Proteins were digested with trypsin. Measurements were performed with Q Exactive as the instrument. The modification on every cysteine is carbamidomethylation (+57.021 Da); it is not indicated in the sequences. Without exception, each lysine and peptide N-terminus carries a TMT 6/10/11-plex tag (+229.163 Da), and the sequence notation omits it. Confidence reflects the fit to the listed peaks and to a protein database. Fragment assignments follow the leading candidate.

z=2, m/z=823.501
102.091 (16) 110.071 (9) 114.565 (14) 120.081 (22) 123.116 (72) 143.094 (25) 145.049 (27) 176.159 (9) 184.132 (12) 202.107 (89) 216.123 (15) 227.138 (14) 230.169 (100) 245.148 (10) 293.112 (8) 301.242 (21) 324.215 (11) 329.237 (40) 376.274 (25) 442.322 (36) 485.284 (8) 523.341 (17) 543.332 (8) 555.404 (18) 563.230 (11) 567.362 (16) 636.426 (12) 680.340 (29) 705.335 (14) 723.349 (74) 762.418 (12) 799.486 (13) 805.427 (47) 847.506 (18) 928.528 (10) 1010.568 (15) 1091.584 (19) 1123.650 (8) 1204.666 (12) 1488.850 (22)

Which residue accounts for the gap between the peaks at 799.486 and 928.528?
The difference is 129.042, which corresponds to glutamate (E), residue mass 129.043.

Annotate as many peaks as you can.
376.274  y1
523.341  y2
636.426  y3
799.486  y4
928.528  y5
1091.584  y6
1204.666  y7
329.237  b1
442.322  b2
555.404  b3
847.506  b5
1010.568  b6
1123.650  b7
301.242  a1
120.081  immonium F
230.169  intact tag

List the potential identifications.
VIIYEYLFK - 99%

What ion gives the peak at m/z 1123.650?
At m/z 1123.650: b7, corresponding to the first 7 residues (VIIYEYL), charge 1+.